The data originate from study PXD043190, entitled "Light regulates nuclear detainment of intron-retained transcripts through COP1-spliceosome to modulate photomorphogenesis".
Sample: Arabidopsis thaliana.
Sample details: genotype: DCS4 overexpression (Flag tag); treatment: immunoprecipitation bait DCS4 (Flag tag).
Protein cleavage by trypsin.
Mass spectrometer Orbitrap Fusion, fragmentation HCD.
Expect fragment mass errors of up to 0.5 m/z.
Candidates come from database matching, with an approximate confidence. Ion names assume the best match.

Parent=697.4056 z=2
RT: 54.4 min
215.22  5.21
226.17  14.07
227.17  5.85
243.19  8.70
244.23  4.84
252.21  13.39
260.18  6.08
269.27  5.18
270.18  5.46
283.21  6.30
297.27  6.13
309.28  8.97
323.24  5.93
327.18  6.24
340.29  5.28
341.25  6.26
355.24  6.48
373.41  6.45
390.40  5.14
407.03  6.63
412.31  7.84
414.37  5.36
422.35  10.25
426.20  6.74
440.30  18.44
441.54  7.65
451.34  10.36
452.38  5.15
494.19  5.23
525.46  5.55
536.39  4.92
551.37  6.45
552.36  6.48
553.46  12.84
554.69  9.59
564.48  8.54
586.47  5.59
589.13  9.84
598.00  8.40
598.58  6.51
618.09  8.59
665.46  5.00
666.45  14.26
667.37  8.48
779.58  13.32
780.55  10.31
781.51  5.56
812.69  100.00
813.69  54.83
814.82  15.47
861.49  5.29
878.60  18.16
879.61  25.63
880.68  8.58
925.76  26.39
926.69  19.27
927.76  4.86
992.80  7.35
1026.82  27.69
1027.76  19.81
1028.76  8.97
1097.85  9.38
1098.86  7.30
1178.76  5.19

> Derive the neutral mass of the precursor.
1392.797 Da, which is the difference m/z − 1.00728 multiplied by 2.

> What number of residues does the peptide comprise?
Peptide length = 14 residues.

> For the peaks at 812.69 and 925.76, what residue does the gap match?
A residue mass of 113.08, that of leucine or isoleucine (L/I), matches the observed gap of 113.07.

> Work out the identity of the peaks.
260.18 y2, 373.41 y3, 586.47 y5, 812.69 y7, 407.03 y7++, 925.76 y8, 1026.82 y9, 1097.85 y10, 598.00 y11++, 297.27 b4, 243.19 y2-NH3, 589.13 y11-H2O++, 451.34 b6-H2O, 564.48 b7-H2O, 269.27 a4, 340.29 a5, 813.69 y7 isotope, 926.69 y8 isotope, 1027.76 y9 isotope, 1098.86 y10 isotope

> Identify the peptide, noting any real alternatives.
AAGPATLPENVLLK
Certainty: 99%

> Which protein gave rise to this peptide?
Phosphoserine aminotransferase 1, chloroplastic (PSAT1, Q96255), residues 77 to 90 (shared; other genes: 1).

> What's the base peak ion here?
Peak m/z 812.69 -> y7: the last 7 residues (PENVLLK), charge 1+.